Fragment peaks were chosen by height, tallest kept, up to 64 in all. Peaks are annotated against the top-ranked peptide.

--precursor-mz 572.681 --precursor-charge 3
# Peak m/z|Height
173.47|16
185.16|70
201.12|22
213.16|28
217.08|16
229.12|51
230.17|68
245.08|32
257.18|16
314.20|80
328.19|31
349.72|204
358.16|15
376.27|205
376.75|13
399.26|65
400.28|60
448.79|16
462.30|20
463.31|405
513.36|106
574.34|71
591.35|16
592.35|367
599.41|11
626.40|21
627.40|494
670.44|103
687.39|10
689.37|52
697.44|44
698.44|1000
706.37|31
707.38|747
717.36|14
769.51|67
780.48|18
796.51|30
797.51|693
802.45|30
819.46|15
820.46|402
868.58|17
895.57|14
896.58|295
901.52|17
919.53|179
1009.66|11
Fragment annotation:
VI-CO internal 185.16
ID-CO internal 201.12
VI internal 213.16
ES internal 217.08
ID internal 229.12
cleaved tag 230.17
DE internal 245.08
VID internal 328.19
IDE internal 358.16
y1 376.27
b2 400.28
y2 463.31
b3 513.36
y3-H2O 574.34
y3 592.35
a4 599.41
b4 627.40
a5 670.44
y4-H2O 689.37
b5 698.44
y4 707.38
a6 769.51
b6-NH3 780.48
b6 797.51
y5-H2O 802.45
y5 820.46
a7 868.58
b7 896.58
y6-H2O 901.52
y6 919.53
b8 1009.66
Rank 1: [TMT6plex]-GLLNAVVIDESK[TMT6plex], 99%
Modified residues: a TMT 6/10/11-plex tag on the N-terminus and a TMT 6/10/11-plex tag on K12; Chemical formula: C71[13C]8H136N16[15N]2O23; Monoisotopic mass: 1715.0235 Da; Share of listed intensity explained: 90%; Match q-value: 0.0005; Protein match: Ornithine aminotransferase (CTHT_0070940, G0SFI4); Location: 372-383; Neutral mass: 1715.021 Da

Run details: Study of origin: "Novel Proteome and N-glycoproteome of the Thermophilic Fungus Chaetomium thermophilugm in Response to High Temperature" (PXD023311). Sample from Thermochaetoides thermophila. Sample details: strain: CGMCC 3.17990; material: mycelium; medium: CCM medium; time: 3 days growth; temperature: 30, 50 and 55 °C mixed in one TMT set; fraction: 5. The peptides result from digestion with trypsin. Peptides were fragmented with HCD and the spectra were recorded on Q Exactive Plus.